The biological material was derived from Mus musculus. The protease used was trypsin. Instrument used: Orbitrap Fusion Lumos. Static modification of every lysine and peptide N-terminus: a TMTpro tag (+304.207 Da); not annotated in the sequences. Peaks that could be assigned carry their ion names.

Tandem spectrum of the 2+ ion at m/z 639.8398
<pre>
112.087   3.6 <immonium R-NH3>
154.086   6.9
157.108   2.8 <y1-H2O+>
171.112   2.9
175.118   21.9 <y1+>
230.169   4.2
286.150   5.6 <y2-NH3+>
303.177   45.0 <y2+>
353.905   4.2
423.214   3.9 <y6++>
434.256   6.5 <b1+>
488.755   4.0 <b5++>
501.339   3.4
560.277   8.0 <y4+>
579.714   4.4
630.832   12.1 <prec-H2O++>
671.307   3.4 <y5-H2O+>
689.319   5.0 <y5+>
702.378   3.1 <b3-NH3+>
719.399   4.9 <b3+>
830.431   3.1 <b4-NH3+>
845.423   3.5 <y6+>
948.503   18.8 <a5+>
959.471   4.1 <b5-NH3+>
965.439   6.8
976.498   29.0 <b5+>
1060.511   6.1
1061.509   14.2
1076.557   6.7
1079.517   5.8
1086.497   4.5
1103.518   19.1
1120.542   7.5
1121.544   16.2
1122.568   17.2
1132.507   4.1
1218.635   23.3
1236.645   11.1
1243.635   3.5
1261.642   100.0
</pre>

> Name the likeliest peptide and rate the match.
1) EREQEQR | confident

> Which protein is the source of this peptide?
Janus kinase and microtubule-interacting protein 1 (Jakmip1, Q8BVL9), residues 57 to 63; the same sequence is also encoded elsewhere (other genes: 1).